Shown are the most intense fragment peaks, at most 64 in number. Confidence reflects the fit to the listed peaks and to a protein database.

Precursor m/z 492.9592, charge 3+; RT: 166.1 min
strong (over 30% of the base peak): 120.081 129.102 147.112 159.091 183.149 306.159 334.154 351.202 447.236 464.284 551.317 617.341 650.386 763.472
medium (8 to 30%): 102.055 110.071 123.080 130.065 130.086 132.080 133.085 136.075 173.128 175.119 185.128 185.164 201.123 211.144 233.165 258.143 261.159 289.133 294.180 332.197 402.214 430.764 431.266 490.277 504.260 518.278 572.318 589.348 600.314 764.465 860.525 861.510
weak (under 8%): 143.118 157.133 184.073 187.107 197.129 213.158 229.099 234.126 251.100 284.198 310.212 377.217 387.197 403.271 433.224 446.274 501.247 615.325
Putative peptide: WFLAVPLVSLGFK
ID confidence: firm, 99%
Mods: none
Precursor error: +1.2 ppm
Share of listed intensity explained: 80%
Bond coverage: 11 of 12
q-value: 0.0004
Protein match: NADH dehydrogenase [ubiquinone] 1 alpha subcomplex subunit 9, mitochondrial (Ndufa9, Q9DC69)
Position in protein: 222-234
Residues the ladder does not order: W1-F2
Fragment matches: 120.081 is imm. F | 129.102 is y1-H2O | 130.086 is y1-NH3 | 147.112 is y1 | 157.133 is internal-LA-CO | 159.091 is imm. W | 173.128 is internal-SL-CO | 183.149 is internal-PL-CO | 185.128 is internal-LA | 185.164 is internal-LV-CO | 187.107 is internal-VS | 197.129 is internal-VP | 201.123 is internal-SL | 211.144 is internal-PL | 213.158 is internal-LV | 233.165 is internal-FL-CO | 258.143 is internal-SLG | 261.159 is internal-FL | 284.198 is internal-LAV | 294.180 is y2 | 306.159 is a2 | 310.212 is internal-VPL | 332.197 is internal-FLA | 334.154 is b2 | 351.202 is y3 | 430.764 is y8^2 | 431.266 is internal-FLAV | 446.274 is y4-H2O | 447.236 is b3 | 464.284 is y4 | 490.277 is a4 | 518.278 is b4 | 551.317 is y5 | 589.348 is a5 | 617.341 is b5 | 650.386 is y6 | 763.472 is y7 | 860.525 is y8

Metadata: Organism of origin: Mus musculus. The protease here was trypsin. MS2 spectra: HCD, acquired on Q Exactive Plus.